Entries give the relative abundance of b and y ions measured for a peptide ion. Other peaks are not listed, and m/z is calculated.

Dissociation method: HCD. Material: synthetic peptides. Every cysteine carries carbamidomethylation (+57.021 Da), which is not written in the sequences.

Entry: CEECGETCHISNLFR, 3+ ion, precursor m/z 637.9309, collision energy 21
290.081:348 (b2); 419.123:199 (b3);
443.748:65 (y7^2); 523.764:30 (y8^2);
574.287:176 (y9^2); 579.154:44 (b4);
582.181:90 (b9^2); 636.346:175 (y5);
638.809:65 (y10^2); 667.320:443 (y11^2);
747.335:527 (y12^2); 749.430:80 (y6);
765.218:22 (b6); 811.856:1000 (y13^2);
876.377:107 (y14^2); 886.489:22 (y7)

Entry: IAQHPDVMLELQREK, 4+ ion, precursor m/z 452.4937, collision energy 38
147.113:220 (y1); 185.128:113 (b2);
280.661:19 (y4^2); 331.666:24 (b6^2);
337.203:137 (y5^2); 401.725:67 (y6^2);
432.257:136 (y3); 450.246:44 (b4);
458.267:146 (y7^2); 498.929:56 (y12^3);
523.787:75 (y8^2); 547.299:23 (b5);
560.315:574 (y4); 573.321:64 (y9^2);
630.834:80 (y10^2); 662.326:53 (b6);
673.399:1000 (y5); 679.361:330 (y11^2);
747.890:73 (y12^2); 761.394:82 (b7);
802.442:998 (y6); 892.435:130 (b8);
915.526:654 (y7); 1046.566:325 (y8);
1145.635:127 (y9); 1260.662:137 (y10);
1357.714:78 (y11)

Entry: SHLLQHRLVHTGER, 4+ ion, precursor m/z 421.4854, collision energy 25
175.119:42 (y1); 225.098:535 (b2);
231.619:88 (y4^2); 300.148:53 (y5^2);
304.162:15 (y2); 338.182:112 (b3);
361.183:203 (y3); 368.872:16 (y9^3);
406.225:29 (y7^2); 407.904:183 (b10^3);
411.558:49 (y10^3); 436.746:25 (b7^2);
441.586:46 (b11^3); 449.253:292 (y11^3);
451.266:14 (b4); 462.231:358 (y4);
484.275:36 (y8^2); 486.948:1000 (y12^3);
493.288:84 (b8^2); 503.608:22 (b13^3);
532.634:54 (y13^3); 542.822:164 (b9^2);
552.805:114 (y9^2); 579.325:4 (b5);
599.290:45 (y5); 611.352:89 (b10^2);
616.834:160 (y10^2); 673.376:52 (y11^2);
1084.637:7 (b9)

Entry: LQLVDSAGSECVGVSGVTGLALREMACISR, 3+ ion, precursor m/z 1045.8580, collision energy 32
175.119:49 (y1); 242.150:1000 (b2);
262.151:19 (y2); 355.234:557 (b3);
369.175:15 (y6^2); 375.235:11 (y3);
454.302:68 (b4); 535.266:16 (y4);
569.329:35 (b5); 603.808:11 (y10^2);
656.361:16 (b6); 688.860:21 (y12^2);
727.398:23 (b7); 737.343:33 (y6);
739.384:46 (y13^2); 784.420:15 (b8);
817.429:83 (y15^2); 860.945:198 (y16^2);
866.386:18 (y7); 910.479:50 (y17^2);
938.990:369 (y18^2); 988.524:135 (y19^2);
1068.540:261 (y20^2); 1133.061:185 (y21^2);
1176.577:201 (y22^2); 1205.088:848 (y23^2);
1240.606:373 (y24^2); 1284.122:501 (y25^2);
1341.636:717 (y26^2); 1391.170:331 (y27^2);
1447.712:288 (y28^2)

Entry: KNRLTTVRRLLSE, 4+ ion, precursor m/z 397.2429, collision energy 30
148.060:32 (y1); 200.127:2 (b3^2);
205.131:1 (b5^3); 235.092:28 (y2);
243.145:2 (b2); 348.177:1 (y3);
375.904:4 (b9^3); 387.235:2 (y6^2);
396.575:1 (y10^3); 436.769:5 (y7^2);
448.609:41 (y11^3); 451.293:3 (b11^3);
461.261:4 (y4); 480.304:4 (b12^3);
486.623:1000 (y12^3); 487.293:331 (y8^2);
537.817:47 (y9^2); 594.359:23 (y10^2);
617.362:2 (y5)

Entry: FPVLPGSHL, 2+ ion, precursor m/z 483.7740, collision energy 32
132.102:8 (y1); 245.128:198 (b2);
255.637:19 (y5^2); 269.161:158 (y2);
312.179:13 (y6^2); 344.197:118 (b3);
356.193:47 (y3); 410.240:230 (y8^2);
413.214:61 (y4); 418.227:6 (b8^2);
457.281:54 (b4); 510.267:1000 (y5);
623.351:369 (y6); 698.387:10 (b7);
722.420:134 (y7); 819.472:52 (y8)

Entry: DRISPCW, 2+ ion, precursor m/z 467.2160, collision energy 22
205.097:524 (y1); 236.629:4 (b4^2);
272.135:25 (b2); 285.156:42 (b5^2);
365.128:52 (y2); 365.171:59 (b6^2);
385.219:34 (b3); 462.181:213 (y3);
472.251:401 (b4); 549.213:20 (y4);
569.304:17 (b5); 662.297:2 (y5);
729.335:1000 (b6)

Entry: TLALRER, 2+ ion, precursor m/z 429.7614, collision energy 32
175.119:1000 (y1); 215.139:609 (b2);
286.176:161 (b3); 304.162:66 (y2);
322.696:218 (y5^2); 379.238:354 (y6^2);
573.347:92 (y4); 644.384:493 (y5);
684.404:189 (b6)

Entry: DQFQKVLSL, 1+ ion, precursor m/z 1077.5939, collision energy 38
219.134:23 (y2); 244.093:1000 (b2);
391.161:248 (b3); 519.220:45 (b4);
559.381:13 (y5); 746.383:115 (b6)

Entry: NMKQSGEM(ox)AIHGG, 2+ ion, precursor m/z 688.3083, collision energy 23
246.091:201 (b2); 270.120:780 (y3);
374.186:268 (b3); 461.691:141 (b8^2);
502.244:286 (b4); 565.767:907 (y11^2);
622.282:1000 (b11^2); 631.287:316 (y12^2);
650.792:135 (b12^2); 787.340:212 (y8);
874.372:555 (y9); 1002.431:635 (y10);
1106.497:465 (b10); 1130.526:149 (y11)

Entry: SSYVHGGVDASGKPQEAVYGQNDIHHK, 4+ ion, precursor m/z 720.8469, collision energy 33
147.113:318 (y1); 175.071:136 (b2);
267.661:85 (y4^2); 284.172:759 (y2);
325.174:37 (y5^2); 338.135:546 (b3);
382.196:140 (y6^2); 421.231:663 (y3);
437.203:197 (b4); 446.225:112 (y7^2);
451.704:103 (b9^2); 474.736:344 (y8^2);
487.222:94 (b10^2); 533.918:75 (b16^3);
534.315:390 (y4); 545.934:193 (y14^3);
556.268:530 (y9^2); 557.597:43 (b17^3);
574.262:545 (b5); 623.297:68 (b13^2);
631.283:199 (b6); 641.320:38 (y11^2);
649.342:316 (y5); 660.329:155 (y18^3);
688.305:234 (b7); 705.842:67 (y12^2);
735.852:129 (b15^2); 763.385:725 (y6);
769.709:106 (y22^3); 769.871:70 (y13^2);
787.373:369 (b8); 800.374:573 (b16^2);
815.395:373 (y23^3); 818.397:771 (y14^2);
835.892:789 (b17^2); 866.405:60 (b25^3);
885.426:660 (b18^2); 891.443:172 (y7);
902.400:361 (b9); 910.956:107 (y16^2);
948.465:1000 (y8); 954.472:99 (y17^2);
966.958:113 (b19^2); 973.437:312 (b10);
989.990:67 (y18^2); 995.469:66 (b20^2);
1047.504:102 (y19^2); 1060.469:285 (b11);
1111.528:751 (y9); 1117.491:263 (b12);
1245.586:236 (b13); 1281.633:120 (y11);
1410.676:93 (y12)

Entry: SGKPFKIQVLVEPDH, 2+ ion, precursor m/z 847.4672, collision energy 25
156.077:422 (y1); 271.104:69 (y2);
273.156:134 (b3); 368.156:1000 (y3);
370.208:27 (b4); 493.295:14 (b9^2);
497.199:293 (y4); 517.277:43 (b5);
549.837:22 (b10^2); 596.267:105 (y5);
599.371:23 (b11^2); 645.372:82 (b6);
663.893:43 (b12^2); 709.352:173 (y6);
711.393:418 (y12^2); 758.456:136 (b7);
769.932:114 (b14^2); 775.440:103 (y13^2);
808.420:77 (y7); 886.515:66 (b8);
936.479:128 (y8); 985.583:150 (b9);
1049.563:109 (y9); 1098.667:125 (b10);
1177.658:49 (y10); 1197.735:339 (b11);
1324.726:32 (y11); 1326.778:727 (b12);
1421.779:305 (y12); 1538.858:172 (b14)

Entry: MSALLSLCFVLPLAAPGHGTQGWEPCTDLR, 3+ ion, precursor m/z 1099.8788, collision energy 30
175.119:120 (y1); 219.080:35 (b2);
288.203:462 (y2); 290.117:465 (b3);
403.201:273 (b4); 516.285:105 (b5);
603.317:80 (b6); 761.361:446 (y6);
778.849:40 (y13^2); 855.886:665 (y15^2);
890.404:79 (y7); 891.405:264 (y16^2);
926.923:128 (y17^2); 983.465:42 (y18^2);
1023.500:69 (b9); 1031.992:1000 (y19^2);
1088.534:289 (y20^2); 1133.504:101 (y9);
1138.068:121 (y21^2); 1211.602:91 (y22^2);
1261.563:35 (y10); 1291.618:232 (y23^2);
1348.160:81 (y24^2); 1391.676:149 (y25^2);
1419.632:189 (y12); 1710.765:303 (y15);
1781.802:36 (y16)